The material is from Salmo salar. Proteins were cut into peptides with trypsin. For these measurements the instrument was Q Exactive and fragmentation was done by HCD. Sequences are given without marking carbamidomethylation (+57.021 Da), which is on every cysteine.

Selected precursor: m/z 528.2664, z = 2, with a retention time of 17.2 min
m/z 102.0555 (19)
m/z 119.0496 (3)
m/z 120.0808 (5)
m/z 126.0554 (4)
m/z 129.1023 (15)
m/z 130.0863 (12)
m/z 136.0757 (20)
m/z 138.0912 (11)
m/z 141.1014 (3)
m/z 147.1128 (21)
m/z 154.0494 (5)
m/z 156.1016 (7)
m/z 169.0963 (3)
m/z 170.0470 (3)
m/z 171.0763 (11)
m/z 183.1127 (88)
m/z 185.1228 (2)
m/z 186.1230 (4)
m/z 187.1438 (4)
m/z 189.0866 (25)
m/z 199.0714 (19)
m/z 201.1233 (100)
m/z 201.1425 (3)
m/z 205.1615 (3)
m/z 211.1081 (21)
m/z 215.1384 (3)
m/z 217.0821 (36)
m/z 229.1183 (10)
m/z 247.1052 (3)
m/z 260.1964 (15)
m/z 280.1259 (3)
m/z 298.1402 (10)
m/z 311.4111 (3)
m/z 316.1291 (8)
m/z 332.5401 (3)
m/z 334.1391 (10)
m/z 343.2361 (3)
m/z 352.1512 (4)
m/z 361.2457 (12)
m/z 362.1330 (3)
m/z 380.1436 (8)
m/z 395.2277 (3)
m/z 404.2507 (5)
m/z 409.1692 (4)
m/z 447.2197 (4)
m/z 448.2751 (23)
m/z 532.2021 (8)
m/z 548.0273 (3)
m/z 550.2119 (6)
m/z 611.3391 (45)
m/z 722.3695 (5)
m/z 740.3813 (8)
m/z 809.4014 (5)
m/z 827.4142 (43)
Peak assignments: 147.1128 [y1+] | 260.1964 [y2+] | 361.2457 [y3+] | 448.2751 [y4+] | 611.3391 [y5+] | 740.3813 [y6+] | 827.4142 [y7+] | 229.1183 [b2+] | 129.1023 [y1-H2O+] | 130.0863 [y1-NH3+] | 343.2361 [y3-H2O+] | 722.3695 [y6-H2O+] | 809.4014 [y7-H2O+] | 211.1081 [b2-H2O+] | 298.1402 [b3-H2O+] | 102.0555 [a1+] | 201.1233 [a2+] | 171.0763 [ST-H2O internal] | 187.1438 [TI-CO internal] | 189.0866 [ST internal] | 199.0714 [SE-H2O internal] | 215.1384 [TI internal] | 217.0821 [SE internal] | 334.1391 [YST-H2O internal] | 352.1512 [YST internal] | 362.1330 [SEY-H2O internal] | 380.1436 [SEY internal] | 136.0757 [imm Y]
Possible sequences:
#1 EVSEYSTIK 0.99
PTMs: none | Chemical formula: C46H74N10O18 | Calculated mass: 1054.5183 Da | Backbone bonds with an ion: 7 of 8 | Taxon: Salmo salar